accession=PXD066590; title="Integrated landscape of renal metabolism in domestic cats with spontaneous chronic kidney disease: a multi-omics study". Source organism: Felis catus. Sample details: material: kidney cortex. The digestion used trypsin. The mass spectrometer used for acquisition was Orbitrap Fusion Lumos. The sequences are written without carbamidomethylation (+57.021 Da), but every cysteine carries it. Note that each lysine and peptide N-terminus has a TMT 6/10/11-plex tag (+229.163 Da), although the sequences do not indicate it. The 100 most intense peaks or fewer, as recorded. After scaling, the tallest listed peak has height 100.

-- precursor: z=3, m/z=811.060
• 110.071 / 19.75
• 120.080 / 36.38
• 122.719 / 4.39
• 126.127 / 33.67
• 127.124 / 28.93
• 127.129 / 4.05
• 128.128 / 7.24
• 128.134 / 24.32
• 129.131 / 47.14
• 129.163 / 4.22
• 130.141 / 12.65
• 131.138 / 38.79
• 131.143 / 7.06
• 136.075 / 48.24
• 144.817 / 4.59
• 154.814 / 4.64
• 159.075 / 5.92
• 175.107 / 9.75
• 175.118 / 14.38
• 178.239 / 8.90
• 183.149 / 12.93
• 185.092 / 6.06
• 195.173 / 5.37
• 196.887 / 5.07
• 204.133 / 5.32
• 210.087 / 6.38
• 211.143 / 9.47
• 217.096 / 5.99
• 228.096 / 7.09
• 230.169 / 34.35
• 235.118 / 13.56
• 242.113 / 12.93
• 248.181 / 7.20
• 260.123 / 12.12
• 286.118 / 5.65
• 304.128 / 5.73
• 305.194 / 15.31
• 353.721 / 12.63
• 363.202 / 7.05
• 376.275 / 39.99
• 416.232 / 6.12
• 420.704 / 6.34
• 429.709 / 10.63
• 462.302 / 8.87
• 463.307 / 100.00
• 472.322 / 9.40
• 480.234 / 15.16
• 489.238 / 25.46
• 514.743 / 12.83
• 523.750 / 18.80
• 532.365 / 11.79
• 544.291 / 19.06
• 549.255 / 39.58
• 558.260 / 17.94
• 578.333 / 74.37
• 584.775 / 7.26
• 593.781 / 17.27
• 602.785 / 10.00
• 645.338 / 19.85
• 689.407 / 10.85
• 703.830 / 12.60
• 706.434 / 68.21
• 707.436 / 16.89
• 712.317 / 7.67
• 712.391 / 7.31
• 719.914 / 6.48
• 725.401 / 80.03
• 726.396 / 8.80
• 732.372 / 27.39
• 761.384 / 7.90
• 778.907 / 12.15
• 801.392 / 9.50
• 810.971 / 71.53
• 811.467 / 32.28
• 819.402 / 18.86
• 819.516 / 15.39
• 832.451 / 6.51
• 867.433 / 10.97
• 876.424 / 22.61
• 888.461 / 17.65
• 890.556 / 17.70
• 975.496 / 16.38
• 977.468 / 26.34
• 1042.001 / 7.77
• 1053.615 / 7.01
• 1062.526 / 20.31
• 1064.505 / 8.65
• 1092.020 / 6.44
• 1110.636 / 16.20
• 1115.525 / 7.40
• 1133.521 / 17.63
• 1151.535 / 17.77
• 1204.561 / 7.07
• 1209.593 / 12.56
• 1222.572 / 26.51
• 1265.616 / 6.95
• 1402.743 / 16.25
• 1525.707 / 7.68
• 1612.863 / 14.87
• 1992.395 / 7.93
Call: GEQTSSGTSSAFSSYFN[Deamidated]SK
Confidence: firm
Chemical formula: C99[13C]8H161N23[15N]2O39 | Theoretical neutral mass: 2430.1593 Da | Explained intensity: 52% | Bonds covered: 17 of 18 | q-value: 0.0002 | Protein match: PID domain-containing protein (DAB2, A0ABI8A4X8) | Species: Felis catus | Measured neutral mass: 2430.158 Da | Order not shown by the fragments: G1-E2
Annotated peaks: 463.31 is y2, 725.40 is y4, 578.33 is y3, 136.08 is immonium Y, 129.13 is reporter, 376.28 is y1, 131.14 is reporter, 120.08 is immonium F, 230.17 is intact tag, 126.13 is reporter, 127.12 is reporter, 732.37 is b5, 1222.57 is b11, 977.47 is b8, 128.13 is reporter, 876.42 is b7, 1062.53 is y7, 645.34 is b4, 544.29 is b3, 819.40 is b6, 1151.54 is b10, 888.46 is y5, 1133.52 is b10-H2O, 975.50 is y6, 130.14 is reporter, 1209.59 is y8, 801.39 is b6-H2O, 1064.51 is b9, 128.13 is reporter, 1204.56 is b11-H2O, 131.14 is reporter, 363.20 is y4++, 416.23 is b2, 159.08 is int. GT, 127.13 is reporter